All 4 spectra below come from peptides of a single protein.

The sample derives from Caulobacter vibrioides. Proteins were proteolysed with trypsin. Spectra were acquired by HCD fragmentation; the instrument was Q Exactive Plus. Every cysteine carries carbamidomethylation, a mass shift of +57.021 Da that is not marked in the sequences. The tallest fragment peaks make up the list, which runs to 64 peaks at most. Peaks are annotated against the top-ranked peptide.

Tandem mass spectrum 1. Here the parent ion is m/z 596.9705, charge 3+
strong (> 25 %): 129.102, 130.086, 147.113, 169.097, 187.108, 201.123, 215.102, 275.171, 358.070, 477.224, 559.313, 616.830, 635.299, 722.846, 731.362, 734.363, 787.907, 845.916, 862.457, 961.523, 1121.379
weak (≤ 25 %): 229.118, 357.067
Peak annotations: 129.10 = y1-H2O, 130.09 = y1-NH3, 147.11 = y1, 187.11 = a2, 201.12 = y2-NH3, 215.10 = b2, 229.12 = int DI, 275.17 = y3, 477.22 = y5, 559.31 = y12²⁺, 616.83 = y13²⁺, 635.30 = y7, 722.85 = y15-NH3²⁺, 731.36 = y15²⁺, 734.36 = y8, 787.91 = y16²⁺, 862.46 = y9, 961.52 = y10
Proposed sequence: VDINDDGVVKVSASDGAK (confidence 99%)

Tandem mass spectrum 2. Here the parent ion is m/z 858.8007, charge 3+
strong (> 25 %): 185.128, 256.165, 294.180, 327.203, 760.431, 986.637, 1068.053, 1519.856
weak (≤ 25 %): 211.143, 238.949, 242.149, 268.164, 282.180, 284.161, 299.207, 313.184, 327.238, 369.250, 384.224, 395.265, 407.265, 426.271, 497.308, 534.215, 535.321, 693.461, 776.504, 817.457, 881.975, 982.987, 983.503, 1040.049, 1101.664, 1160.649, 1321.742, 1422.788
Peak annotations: 185.13 = b2, 211.14 = int PL, 242.15 = int ALG, 256.17 = b3, 268.16 = y5²⁺, 294.18 = y2, 299.21 = a4, 313.18 = int AALG, 327.20 = b4, 369.25 = int IAAL, 407.27 = y3, 497.31 = b6, 534.22 = int PTGYD, 535.32 = y5, 760.43 = y14²⁺, 776.50 = y7, 817.46 = y15²⁺, 881.98 = y16²⁺, 982.99 = y18²⁺, 986.64 = y9, 1040.05 = b21-H2O²⁺, 1068.05 = y20²⁺, 1101.66 = y10, 1321.74 = y12, 1422.79 = y13, 1519.86 = y14
Proposed sequence: AIAALGLSDENPTGYDPLKLGAIFK (confidence 99%)

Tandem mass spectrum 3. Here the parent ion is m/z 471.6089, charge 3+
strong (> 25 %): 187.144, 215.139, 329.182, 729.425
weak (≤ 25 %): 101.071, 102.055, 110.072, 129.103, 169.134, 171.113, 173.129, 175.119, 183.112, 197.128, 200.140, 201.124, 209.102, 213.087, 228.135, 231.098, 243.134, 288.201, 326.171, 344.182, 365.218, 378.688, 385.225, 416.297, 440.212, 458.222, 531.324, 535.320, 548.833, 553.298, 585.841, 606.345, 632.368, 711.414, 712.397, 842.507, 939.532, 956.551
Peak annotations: 102.06 = imm E, 175.12 = y1, 200.14 = y3-NH3²⁺, 213.09 = int ET-H2O, 215.14 = a2, 228.14 = int IN, 231.10 = int ET, 243.13 = b2, 288.20 = y2, 326.17 = b3-H2O, 329.18 = int TIN, 344.18 = b3, 365.22 = y6²⁺, 416.30 = y3, 458.22 = int ETIN, 531.32 = y4, 535.32 = y9²⁺, 553.30 = b5-H2O, 585.84 = y10²⁺, 632.37 = y5, 711.41 = y6-H2O, 712.40 = y6-NH3, 729.43 = y6, 842.51 = y7, 939.53 = y8-NH3, 956.55 = y8
Proposed sequence: IETINIPTDKIR (confidence 99%)

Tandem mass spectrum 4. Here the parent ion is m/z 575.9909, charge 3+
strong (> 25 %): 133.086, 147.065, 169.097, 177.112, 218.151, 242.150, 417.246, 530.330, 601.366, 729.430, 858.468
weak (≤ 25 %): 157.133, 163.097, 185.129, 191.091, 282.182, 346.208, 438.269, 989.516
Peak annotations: 157.13 = a2, 169.10 = int PA, 185.13 = b2, 218.15 = y2, 242.15 = b3, 282.18 = int PAI, 346.21 = y3, 417.25 = y4, 438.27 = b5-H2O, 530.33 = y5, 601.37 = y6, 729.43 = y7, 858.47 = y8, 989.52 = y9
Proposed sequence: IAGITPAIMEQALAQAK (confidence 99%)

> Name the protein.
Polyribonucleotide nucleotidyltransferase (pnp, B8GWZ0).

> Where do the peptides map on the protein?
AIAALGLSDENPTGYDPLKLGAIFK (276-300), IAGITPAIMEQALAQAK (513-529), IETINIPTDKIR (557-568), VDINDDGVVKVSASDGAK (589-606).

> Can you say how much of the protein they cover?
Covered residues: 72/712 (10%).